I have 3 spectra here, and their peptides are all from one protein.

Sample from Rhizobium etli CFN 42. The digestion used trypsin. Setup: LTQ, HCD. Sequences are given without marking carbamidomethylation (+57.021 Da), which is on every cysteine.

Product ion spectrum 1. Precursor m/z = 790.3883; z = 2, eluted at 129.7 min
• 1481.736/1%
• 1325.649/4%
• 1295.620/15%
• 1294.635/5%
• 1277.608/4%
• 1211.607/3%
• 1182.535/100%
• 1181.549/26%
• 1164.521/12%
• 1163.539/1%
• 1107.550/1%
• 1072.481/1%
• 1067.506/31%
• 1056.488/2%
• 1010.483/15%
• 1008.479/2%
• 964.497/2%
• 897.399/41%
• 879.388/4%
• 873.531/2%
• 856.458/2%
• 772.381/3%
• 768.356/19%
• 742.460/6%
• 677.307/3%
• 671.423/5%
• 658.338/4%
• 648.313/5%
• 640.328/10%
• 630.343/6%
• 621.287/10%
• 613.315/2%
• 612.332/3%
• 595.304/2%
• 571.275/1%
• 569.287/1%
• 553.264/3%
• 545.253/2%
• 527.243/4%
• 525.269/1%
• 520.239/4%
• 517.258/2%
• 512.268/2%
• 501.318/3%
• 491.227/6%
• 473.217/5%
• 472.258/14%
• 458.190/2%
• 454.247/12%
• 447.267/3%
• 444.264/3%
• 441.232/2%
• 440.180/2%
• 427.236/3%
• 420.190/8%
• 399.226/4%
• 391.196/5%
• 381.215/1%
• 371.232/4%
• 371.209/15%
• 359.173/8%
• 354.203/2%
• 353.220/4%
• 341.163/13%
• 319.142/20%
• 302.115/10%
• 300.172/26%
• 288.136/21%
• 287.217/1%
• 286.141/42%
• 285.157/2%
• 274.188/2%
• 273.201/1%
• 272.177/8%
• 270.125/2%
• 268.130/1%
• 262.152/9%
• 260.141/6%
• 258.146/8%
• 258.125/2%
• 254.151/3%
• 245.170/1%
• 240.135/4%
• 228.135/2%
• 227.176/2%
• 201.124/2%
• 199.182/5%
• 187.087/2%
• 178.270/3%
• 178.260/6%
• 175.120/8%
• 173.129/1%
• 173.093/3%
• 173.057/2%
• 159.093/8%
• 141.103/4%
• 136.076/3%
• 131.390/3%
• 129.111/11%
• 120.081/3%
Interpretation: GDIINGIEFTEESR, probability 99%
Fragment ions: b3 (286.141), y7 (897.399), y9 (1067.506), y10 (1181.549), y6 (768.356), y8 (1010.483), y10-NH3 (1164.521), y5 (621.287), y2 (262.152), y1 (175.120), a3 (258.146), y3 (391.196), y11 (1294.635), y11-NH3 (1277.608), b4 (399.226), y4 (520.239), a4 (371.232), y7-H2O (879.388), b6-NH3 (553.264), imm F (120.081), int ING (285.157), b2 (173.057), b4-H2O (381.215), b3-H2O (268.130), y10-H2O (1163.539)

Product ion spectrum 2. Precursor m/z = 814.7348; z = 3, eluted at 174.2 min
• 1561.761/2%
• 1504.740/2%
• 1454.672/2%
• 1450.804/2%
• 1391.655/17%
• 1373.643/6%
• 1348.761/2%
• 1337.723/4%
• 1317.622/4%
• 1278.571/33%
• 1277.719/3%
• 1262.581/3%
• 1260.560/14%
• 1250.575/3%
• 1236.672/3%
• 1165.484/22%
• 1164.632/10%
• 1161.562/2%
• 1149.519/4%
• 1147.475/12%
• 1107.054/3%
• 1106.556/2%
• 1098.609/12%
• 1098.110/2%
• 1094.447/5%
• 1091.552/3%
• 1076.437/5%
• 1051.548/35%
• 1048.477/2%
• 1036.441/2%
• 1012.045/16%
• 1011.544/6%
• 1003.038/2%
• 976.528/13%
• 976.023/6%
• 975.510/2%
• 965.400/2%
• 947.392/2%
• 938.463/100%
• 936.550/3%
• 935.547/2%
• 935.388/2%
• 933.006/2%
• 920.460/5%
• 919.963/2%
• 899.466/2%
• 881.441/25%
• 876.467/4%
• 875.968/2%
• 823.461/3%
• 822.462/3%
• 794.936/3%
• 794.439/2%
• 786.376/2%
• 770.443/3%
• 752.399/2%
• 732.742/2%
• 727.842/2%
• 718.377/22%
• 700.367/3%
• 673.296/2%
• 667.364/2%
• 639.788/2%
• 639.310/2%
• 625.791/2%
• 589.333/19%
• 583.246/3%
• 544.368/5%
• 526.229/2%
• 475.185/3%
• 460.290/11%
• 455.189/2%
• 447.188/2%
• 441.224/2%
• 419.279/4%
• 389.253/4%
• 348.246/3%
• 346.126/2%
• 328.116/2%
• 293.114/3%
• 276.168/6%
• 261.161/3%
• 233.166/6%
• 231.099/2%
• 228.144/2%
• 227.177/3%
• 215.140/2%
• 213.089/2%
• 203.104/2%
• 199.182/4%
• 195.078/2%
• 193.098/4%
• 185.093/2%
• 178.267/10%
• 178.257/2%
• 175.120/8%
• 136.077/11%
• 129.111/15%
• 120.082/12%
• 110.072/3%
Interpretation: ETDFFTSHEALLLGYEEALTR, probability 99%
Fragment ions: y8 (938.463), y9 (1051.548), b11 (1278.571), y7 (881.441), b10 (1165.484), y6 (718.377), y5 (589.333), b12 (1391.655), b11-H2O (1260.560), imm F (120.082), b10-H2O (1147.475), y4 (460.290), imm Y (136.077), y10 (1164.632), y1 (175.120), y2 (276.168), b12-H2O (1373.643), b9 (1094.447), b9-H2O (1076.437), y8-H2O (920.460), y3 (389.253), int LL-CO (199.182), b4-H2O (475.185), b10²⁺ (583.246), imm H (110.072), y19²⁺ isotope (1107.054), int LL (227.177), a11 (1250.575), y6-H2O (700.367), int YE (293.114), y11 (1277.719), b11²⁺ (639.788), b3 (346.126), b2 (231.099), b3-H2O (328.116), b14 (1561.761), y19²⁺ (1106.556), y12 (1348.761), y17²⁺ (975.510), b8-H2O (947.392), int TSHE (455.189), int LT (215.140), b2-H2O (213.089), a2 (203.104), b8 (965.400), y7²⁺ (441.224), b13 (1504.740)

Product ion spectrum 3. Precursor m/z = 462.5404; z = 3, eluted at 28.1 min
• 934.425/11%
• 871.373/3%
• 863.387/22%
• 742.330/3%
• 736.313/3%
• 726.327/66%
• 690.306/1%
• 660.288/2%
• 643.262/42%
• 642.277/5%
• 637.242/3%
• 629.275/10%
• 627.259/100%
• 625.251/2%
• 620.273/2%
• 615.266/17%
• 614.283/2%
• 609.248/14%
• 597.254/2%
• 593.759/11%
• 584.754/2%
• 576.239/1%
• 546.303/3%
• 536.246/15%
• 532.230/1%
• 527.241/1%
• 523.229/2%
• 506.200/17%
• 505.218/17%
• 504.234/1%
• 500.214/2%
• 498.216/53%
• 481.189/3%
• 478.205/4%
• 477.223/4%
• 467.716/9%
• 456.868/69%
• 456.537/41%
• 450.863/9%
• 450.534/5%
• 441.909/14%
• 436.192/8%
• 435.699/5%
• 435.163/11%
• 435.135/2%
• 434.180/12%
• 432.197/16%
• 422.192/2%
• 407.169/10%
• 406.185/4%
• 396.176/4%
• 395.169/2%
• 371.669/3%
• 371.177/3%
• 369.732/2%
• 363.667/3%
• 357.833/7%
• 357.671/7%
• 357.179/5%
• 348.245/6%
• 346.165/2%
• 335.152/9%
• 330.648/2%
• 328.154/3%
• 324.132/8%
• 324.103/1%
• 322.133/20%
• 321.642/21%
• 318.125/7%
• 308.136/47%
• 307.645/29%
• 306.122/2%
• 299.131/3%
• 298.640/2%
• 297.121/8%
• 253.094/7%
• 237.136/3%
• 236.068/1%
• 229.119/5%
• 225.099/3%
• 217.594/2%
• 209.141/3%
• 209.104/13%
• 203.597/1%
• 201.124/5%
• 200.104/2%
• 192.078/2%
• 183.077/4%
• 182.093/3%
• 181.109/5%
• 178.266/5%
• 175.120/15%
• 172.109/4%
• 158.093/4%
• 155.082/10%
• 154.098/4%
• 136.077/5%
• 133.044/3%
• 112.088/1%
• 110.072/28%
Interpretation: QADHAHVEYCR, probability 99%
Fragment ions: y4 (627.259), parent-NH3³⁺ (456.868), y5 (726.327), y3 (498.216), b6-NH3 (643.262), parent-H2O³⁺ (456.537), imm H (110.072), y6 (863.387), b6-H2O²⁺ (321.642), b6-NH3²⁺ (322.133), b5-H2O (505.218), b5-NH3 (506.200), y6²⁺ (432.197), y1 (175.120), y8²⁺ (536.246), y4-H2O (609.248), int HA (209.104), b4-H2O (434.180), b4-NH3 (435.163), y7 (934.425), y9²⁺ (593.759), y10²⁺ (629.275), y2 (335.152), y7²⁺ (467.716), b8-NH3²⁺ (436.192), b3-H2O (297.121), int ADH (324.132), int DH (253.094), y2-NH3 (318.125), y8³⁺ (357.833), b6-H2O (642.277), int HA-CO (181.109), int VE (229.119), int VE-CO (201.124), imm Y (136.077), b8-H2O²⁺ (435.699), b2-NH3 (183.077), a2 (172.109), y1-NH3 (158.093), y9³⁺ (396.176), int HV-CO (209.141), b7-NH3²⁺ (371.669), b2-H2O (182.093), y3-NH3 (481.189), y5²⁺ (363.667), b8-NH3 (871.373), imm C(cam) (133.044), b7-NH3 (742.330), int HV (237.136), b7-H2O²⁺ (371.177), int DH-CO (225.099), b4-H2O²⁺ (217.594), int HAH (346.165), b6 (660.288), y9-H2O²⁺ (584.754), int ADHA (395.169), y10-H2O²⁺ (620.273), b5 (523.229), b6²⁺ (330.648), b2 (200.104), y8-H2O²⁺ (527.241), int YC (324.103), imm R-NH3 (112.088)

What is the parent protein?
Phospho-2-dehydro-3-deoxyheptonate aldolase (aroF, Q2K7N1).

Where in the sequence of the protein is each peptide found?
GDIINGIEFTEESR (134-147), ETDFFTSHEALLLGYEEALTR (228-248), QADHAHVEYCR (272-282).

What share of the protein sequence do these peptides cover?
10% coverage, from 46 of 457 residues.